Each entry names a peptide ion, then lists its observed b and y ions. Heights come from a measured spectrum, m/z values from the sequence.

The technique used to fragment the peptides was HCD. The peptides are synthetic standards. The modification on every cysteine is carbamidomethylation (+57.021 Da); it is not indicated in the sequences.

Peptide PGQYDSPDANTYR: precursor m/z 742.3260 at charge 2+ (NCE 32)
155.081; 2391 "b2" / 175.119; 2766 "y1" / 283.140; 10000 "b3" / 338.182; 782 "y2" / 439.230; 619 "y3" / 446.203; 2334 "b4" / 553.273; 1123 "y4" / 561.230; 3931 "b5" /
624.310; 4094 "y5" / 836.390; 7817 "y7" / 860.342; 661 "b8" / 923.422; 8179 "y8" / 1038.449; 5742 "y9" / 1201.512; 4587 "y10" / 1386.592; 1869 "y12"

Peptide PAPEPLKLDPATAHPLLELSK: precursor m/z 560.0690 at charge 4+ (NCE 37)
147.113; 3286 "y1" / 169.097; 8296 "b2" / 234.145; 3855 "y2" / 266.150; 319 "b3" / 347.229; 2357 "y3" / 395.193; 1947 "b4" / 400.250; 2996 "y7^2+" / 426.247; 492 "y12^3+" /
468.779; 950 "y8^2+" / 476.271; 1500 "y4" / 492.245; 547 "b5" / 544.982; 744 "y15^3+" / 554.822; 947 "y10^2+" / 565.316; 597 "b11^2+" / 589.356; 2632 "y5" / 590.340; 1575 "y11^2+" /
605.329; 913 "b6" / 615.028; 2424 "y17^3+" / 638.867; 7017 "y12^2+" / 690.393; 495 "y19^3+" / 696.380; 1729 "y13^2+" / 702.440; 1476 "y6" / 752.922; 645 "y14^2+" / 799.492; 10000 "y7" /
816.970; 1854 "y15^2+" / 922.038; 845 "y17^2+" / 936.551; 1104 "y8" / 1007.588; 1039 "y9" / 1108.636; 550 "y10" / 1179.673; 491 "y11" / 1276.726; 1531 "y12" / 1391.753; 358 "y13"

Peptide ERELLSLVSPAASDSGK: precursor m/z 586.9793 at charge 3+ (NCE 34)
147.113; 9287 "y1" / 204.134; 845 "y2" / 291.166; 2375 "y3" / 366.680; 5532 "y8^2+" / 406.193; 830 "y4" / 410.196; 1157 "y9^2+" / 415.194; 629 "b3" / 493.225; 2512 "y5" /
514.293; 834 "b9^2+" / 528.278; 884 "b4" / 564.262; 3259 "y6" / 635.299; 3887 "y7" / 641.362; 1212 "b5" / 728.394; 5479 "b6" / 732.352; 10000 "y8" / 734.886; 723 "b14^2+" /
737.393; 721 "y15^2+" / 778.402; 892 "b15^2+" / 819.384; 5254 "y9" / 841.478; 9907 "b7" / 918.453; 859 "y10" / 940.546; 2415 "b8" / 1027.578; 1552 "b9"

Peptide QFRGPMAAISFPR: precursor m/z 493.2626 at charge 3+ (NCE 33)
175.119; 2917 "y1" / 272.172; 4954 "y2" / 293.658; 948 "b5^2+" / 394.697; 380 "b7^2+" / 419.240; 1219 "y3" / 489.257; 1229 "b4" / 506.272; 10000 "y4" / 586.310; 779 "b5" /
601.827; 259 "y11^2+" / 619.356; 5396 "y5" / 675.361; 805 "y12^2+" / 690.393; 3040 "y6" / 717.350; 668 "b6" / 761.430; 1903 "y7" / 788.387; 1583 "b7" / 859.424; 2322 "b8"

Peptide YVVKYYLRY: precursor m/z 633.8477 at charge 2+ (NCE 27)
182.081; 178 "y1" / 263.139; 6621 "b2" / 338.182; 428 "y2" / 362.207; 1246 "b3" / 451.266; 521 "y3" / 453.248; 1898 "y6^2+" / 490.302; 541 "b4" / 502.782; 6587 "y7^2+" /
543.311; 2056 "b8^2+" / 552.316; 3987 "y8^2+" / 614.330; 2673 "y4" / 653.366; 921 "b5" / 777.393; 10000 "y5" / 816.429; 371 "b6" / 905.488; 6670 "y6" / 929.513; 184 "b7" /
1004.556; 6978 "y7" / 1103.625; 230 "y8"

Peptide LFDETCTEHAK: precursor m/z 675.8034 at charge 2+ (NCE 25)
147.113; 508 "y1" / 218.150; 624 "y2" / 261.160; 2585 "b2" / 355.209; 774 "y3" / 376.187; 1636 "b3" / 484.251; 508 "y4" / 488.214; 368 "y8^2+" / 505.229; 557 "b4" /
545.727; 3867 "y9^2+" / 585.299; 869 "y5" / 606.277; 360 "b5" / 619.261; 5352 "y10^2+" / 745.330; 2216 "y6" / 846.377; 3381 "y7" / 975.420; 2183 "y8" / 1090.447; 10000 "y9" /
1133.457; 571 "b9" / 1204.494; 543 "b10" / 1237.515; 925 "y10"

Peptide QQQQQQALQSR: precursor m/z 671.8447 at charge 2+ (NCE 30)
175.119; 2859 "y1" / 257.124; 6997 "b2" / 262.151; 7368 "y2" / 385.183; 5005 "b3" / 390.210; 8999 "y3" / 503.294; 7012 "y4" / 513.242; 1315 "b4" / 543.786; 704 "y9^2+" /
574.331; 9546 "y5" / 641.300; 808 "b5" / 702.389; 8628 "y6" / 830.448; 10000 "y7" / 958.506; 7334 "y8" / 1086.565; 8711 "y9"